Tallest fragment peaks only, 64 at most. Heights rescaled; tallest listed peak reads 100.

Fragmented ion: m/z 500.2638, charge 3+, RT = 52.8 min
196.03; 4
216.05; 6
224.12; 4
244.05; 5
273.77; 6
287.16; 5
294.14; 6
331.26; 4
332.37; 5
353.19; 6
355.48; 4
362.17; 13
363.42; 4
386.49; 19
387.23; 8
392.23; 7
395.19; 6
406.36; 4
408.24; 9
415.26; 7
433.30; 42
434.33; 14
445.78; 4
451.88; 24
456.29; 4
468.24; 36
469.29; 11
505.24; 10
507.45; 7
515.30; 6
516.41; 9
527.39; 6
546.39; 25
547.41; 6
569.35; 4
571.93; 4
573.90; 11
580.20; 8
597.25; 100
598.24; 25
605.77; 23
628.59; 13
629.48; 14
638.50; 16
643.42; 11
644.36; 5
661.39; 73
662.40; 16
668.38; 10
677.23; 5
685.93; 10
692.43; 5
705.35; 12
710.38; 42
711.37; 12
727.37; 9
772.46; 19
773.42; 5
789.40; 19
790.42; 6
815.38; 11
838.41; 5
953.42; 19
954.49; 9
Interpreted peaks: y3 +SKK 362.17; y4 +A 433.30; y5 +L 546.39; y5 2+ 273.77; y6 +D 661.39; y6 2+ 331.26; y7 +Q 789.40; y7 2+ 395.19; y8 2+ +L 451.88; y9 2+ +E 516.41; y10 2+ +D 573.90; y11 2+ +E[Dehydrated] 629.48; y12 2+ +L 685.93; b3 +QLE[Dehydrated] 353.19; b4 +D 468.24; b5 +E 597.25; b6 +L 710.38; b7 +Q 838.41; b8 +D 953.42; y4-H2O 415.26; y6-H2O 643.42; y7-NH3 772.46; b2-H2O 224.12; b5-NH3 580.20; y4 iso1 434.33; b4 iso1 469.29; y5 iso1 547.41; b5 iso1 598.24; y6 iso1 662.40; b6 iso1 711.37; y7-NH3 iso1 773.42; y7 iso1 790.42; b8 iso1 954.49
Leading candidate: QLE[Dehydrated]DELQDLASKK
Confidence: uncertain, 55%
Next best: QLEDE[Dehydrated]LQDLASKK (outside chance, 25%); QLED[Dehydrated]ELQDLASKK (outside chance, 5%)
The peaks do not settle the modification site.

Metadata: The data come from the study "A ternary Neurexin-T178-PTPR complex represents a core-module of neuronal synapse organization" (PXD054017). Species in the dataset: Mus musculus and Rattus norvegicus. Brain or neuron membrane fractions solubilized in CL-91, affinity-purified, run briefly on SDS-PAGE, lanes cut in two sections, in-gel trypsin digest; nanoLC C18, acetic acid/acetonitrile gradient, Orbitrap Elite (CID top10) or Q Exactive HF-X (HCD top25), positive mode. Digest: trypsin. Fragments were measured at unit resolution, so match them within 0.5 m/z.